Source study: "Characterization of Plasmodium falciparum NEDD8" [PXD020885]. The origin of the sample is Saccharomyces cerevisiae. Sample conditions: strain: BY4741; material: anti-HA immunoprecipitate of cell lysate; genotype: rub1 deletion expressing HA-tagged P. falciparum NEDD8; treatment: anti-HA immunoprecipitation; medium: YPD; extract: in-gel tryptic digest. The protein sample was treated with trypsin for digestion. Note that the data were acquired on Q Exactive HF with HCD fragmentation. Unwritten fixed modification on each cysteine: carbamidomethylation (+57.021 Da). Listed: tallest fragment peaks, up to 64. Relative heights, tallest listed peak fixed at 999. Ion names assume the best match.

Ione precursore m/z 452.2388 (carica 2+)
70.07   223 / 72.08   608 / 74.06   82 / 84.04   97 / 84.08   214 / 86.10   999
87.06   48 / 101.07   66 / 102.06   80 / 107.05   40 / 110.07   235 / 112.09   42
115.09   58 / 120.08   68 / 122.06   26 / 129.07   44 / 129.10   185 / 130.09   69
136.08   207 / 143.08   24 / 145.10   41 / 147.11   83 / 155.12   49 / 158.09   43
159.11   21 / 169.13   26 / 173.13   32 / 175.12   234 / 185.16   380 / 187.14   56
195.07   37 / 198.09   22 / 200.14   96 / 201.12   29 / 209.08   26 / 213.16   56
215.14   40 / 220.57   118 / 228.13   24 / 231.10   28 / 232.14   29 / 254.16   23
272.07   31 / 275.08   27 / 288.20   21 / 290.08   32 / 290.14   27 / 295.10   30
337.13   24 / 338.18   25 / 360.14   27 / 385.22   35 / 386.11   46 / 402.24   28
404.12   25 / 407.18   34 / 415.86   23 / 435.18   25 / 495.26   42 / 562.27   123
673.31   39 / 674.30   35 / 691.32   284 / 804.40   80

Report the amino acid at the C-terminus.
Arginine, R.

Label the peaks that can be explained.
ion	m/z
y1	175.12
y2	288.20
y3	402.24
y4	562.27
y5	691.32
y6	804.40
b2	213.16
y1-NH3	158.09
y3-NH3	385.22
y5-H2O	673.31
a2	185.16
int(NI-CO)	200.14
int(NI)	228.13
int(EC-H2O)	272.07
int(CN)	275.08
int(EC)	290.08
int(ECN-H2O)	386.11
int(ECN)	404.12
imm. V	72.08
imm. E-H2O	84.04
imm. L/I	86.10
imm. N	87.06
imm. E	102.06
imm. R-NH3	112.09

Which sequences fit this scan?
VIECNIR [almost certain]

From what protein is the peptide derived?
Carbamoyl phosphate synthase arginine-specific large chain (CPA2, P03965), residues 859 to 865.